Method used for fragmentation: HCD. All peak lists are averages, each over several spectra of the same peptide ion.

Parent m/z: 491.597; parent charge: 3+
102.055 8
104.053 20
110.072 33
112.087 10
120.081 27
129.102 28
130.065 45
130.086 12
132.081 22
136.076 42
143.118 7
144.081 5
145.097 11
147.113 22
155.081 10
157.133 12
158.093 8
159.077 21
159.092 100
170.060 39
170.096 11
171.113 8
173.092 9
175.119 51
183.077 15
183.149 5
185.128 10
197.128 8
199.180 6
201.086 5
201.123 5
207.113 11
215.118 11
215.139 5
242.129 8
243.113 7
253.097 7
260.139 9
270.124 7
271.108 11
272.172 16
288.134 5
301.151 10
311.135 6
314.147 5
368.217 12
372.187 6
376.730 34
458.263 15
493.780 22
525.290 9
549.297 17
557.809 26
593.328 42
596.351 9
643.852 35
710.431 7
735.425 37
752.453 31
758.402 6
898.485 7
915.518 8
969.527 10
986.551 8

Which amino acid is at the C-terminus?
The residue is arginine (R).

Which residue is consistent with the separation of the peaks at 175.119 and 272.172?
The difference is 97.053, which corresponds to proline (P), residue mass 97.053.

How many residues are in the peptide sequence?
Its length is 12 residues.

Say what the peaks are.
159.092 -> W immonium; 175.119 -> y1; 593.328 -> y10++; 136.076 -> Y immonium; 735.425 -> y6-NH3; 643.852 -> y11++; 376.730 -> y6++; 752.453 -> y6; 557.809 -> y9++; 493.780 -> y8++; 549.297 -> y9-NH3++; 272.172 -> y2; 458.263 -> y7++; 368.217 -> y6-NH3++; 145.097 -> int(TA-CO); 155.081 -> int(TA-H2O); 301.151 -> int(TAQ); 112.087 -> R-NH3 immonium; 969.527 -> y8-NH3; 260.139 -> a2; 525.290 -> y4-NH3; 173.092 -> int(TA); 986.551 -> y8; 915.518 -> y7; 158.093 -> y1-NH3; 270.124 -> b2-H2O; 898.485 -> y7-NH3; 372.187 -> int(TAQA); 288.134 -> b2

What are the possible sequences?
WTAQAYPLNRPR, near certain